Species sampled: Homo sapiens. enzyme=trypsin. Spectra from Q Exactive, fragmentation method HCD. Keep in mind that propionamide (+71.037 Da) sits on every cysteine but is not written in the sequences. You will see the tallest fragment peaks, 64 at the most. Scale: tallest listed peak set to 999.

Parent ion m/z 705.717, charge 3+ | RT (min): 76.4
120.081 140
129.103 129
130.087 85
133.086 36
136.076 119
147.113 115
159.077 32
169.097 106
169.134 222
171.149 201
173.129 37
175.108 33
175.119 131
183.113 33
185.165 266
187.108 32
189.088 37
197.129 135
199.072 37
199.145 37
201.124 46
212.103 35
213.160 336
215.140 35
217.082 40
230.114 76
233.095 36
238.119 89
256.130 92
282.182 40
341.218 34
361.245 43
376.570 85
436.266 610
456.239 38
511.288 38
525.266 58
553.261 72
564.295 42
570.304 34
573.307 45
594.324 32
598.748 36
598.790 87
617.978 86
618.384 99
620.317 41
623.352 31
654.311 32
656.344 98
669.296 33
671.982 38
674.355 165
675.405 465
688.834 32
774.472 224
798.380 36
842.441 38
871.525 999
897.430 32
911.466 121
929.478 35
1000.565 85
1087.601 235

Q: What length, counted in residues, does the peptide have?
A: 21 residues in total.

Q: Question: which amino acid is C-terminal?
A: Lysine (K)

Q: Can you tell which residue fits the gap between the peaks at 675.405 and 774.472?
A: The step is 99.067; valine (V) has residue mass 99.068 and matches it.

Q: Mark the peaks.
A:
147.113  y1
361.245  y3
618.384  y6
675.405  y7
774.472  y8
871.525  y9
436.266  y9++
1000.565  y10
1087.601  y11
213.160  b2
573.307  b5
674.355  b6
842.441  b8
929.478  b9
129.103  y1-H2O
130.087  y1-NH3
656.344  b6-H2O
911.466  b9-H2O
185.165  a2
159.077  int(AS)
169.097  int(PA)
169.134  int(PV-CO)
173.129  int(TV-CO)
183.113  int(TV-H2O)
187.108  int(SV)
189.088  int(SE-CO)
197.129  int(PV)
199.072  int(SE-H2O)
201.124  int(TV)
212.103  int(TQ-H2O)
215.140  int(TI)
217.082  int(SE)
230.114  int(TQ)
233.095  int(MT)
238.119  int(PAS-H2O)
256.130  int(PAS)
511.288  int(PVGGTV)

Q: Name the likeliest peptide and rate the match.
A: IVMTQTPASVSEPVGGTVTIK (99%)

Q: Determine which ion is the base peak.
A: That peak, m/z 871.525, is y9: the last 9 residues (PVGGTVTIK), charge 1+.

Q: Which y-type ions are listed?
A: y1, y3, y6, y7, y8, y9, y10 and y11.

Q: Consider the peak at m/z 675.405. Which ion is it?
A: The signal at m/z 675.405 is annotated y7: the last 7 residues (GGTVTIK), charge 1+.